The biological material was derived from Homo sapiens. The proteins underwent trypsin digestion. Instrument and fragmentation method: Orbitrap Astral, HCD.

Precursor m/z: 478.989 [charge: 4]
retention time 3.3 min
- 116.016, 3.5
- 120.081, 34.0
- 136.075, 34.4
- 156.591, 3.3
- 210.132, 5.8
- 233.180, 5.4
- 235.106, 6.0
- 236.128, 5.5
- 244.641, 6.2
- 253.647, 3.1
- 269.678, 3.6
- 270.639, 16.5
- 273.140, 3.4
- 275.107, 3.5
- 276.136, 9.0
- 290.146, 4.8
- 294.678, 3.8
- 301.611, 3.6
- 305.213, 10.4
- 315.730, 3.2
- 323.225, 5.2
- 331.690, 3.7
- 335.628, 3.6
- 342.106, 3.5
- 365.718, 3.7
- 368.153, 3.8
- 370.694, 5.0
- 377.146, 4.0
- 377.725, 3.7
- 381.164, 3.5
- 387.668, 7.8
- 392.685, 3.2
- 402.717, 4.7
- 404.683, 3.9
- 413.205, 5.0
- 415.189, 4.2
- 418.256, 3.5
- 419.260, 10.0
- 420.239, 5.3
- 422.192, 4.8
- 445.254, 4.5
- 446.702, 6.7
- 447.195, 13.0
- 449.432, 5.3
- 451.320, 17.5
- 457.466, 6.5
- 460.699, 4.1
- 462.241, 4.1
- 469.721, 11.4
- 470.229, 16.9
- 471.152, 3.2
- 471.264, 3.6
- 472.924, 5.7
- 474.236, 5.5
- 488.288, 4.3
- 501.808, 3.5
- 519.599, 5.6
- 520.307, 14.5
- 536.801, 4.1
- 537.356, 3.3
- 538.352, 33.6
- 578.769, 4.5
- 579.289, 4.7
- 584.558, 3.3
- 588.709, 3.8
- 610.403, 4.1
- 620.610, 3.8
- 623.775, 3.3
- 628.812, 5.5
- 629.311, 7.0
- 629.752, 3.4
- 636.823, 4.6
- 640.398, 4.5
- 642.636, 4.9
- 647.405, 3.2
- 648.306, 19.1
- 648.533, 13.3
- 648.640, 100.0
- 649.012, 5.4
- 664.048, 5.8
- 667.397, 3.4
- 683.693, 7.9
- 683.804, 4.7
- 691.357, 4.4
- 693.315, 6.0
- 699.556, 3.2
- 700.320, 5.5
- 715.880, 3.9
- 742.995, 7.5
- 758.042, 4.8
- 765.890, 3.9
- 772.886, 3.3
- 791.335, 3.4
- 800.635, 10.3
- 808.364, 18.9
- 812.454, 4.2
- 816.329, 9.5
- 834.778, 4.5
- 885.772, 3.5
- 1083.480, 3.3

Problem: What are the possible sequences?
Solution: [+304.2071]-NC[+57.0215]NDFQYESK[+304.2071]
Certainty: near certain, 99%

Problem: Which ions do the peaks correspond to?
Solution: 120.081 immonium F | 136.075 immonium Y | 269.678 y(2)++ | 305.213 intact tag | 377.146 internal-NDF | 419.260 b(1) | 451.320 y(1) | 538.352 y(2) | 579.289 b(2) | 667.397 y(3) | 791.335 b(4)-NH3 | 808.364 b(4) | 812.454 y(4)-H2O | 1083.480 b(6)

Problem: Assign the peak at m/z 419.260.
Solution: The signal at m/z 419.260 corresponds to b(1), namely the first residue (N), charge 1+.

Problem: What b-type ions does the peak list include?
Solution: b1, b2, b4 and b6.

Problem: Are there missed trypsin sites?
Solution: None.

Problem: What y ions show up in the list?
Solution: y1, y2 and y3.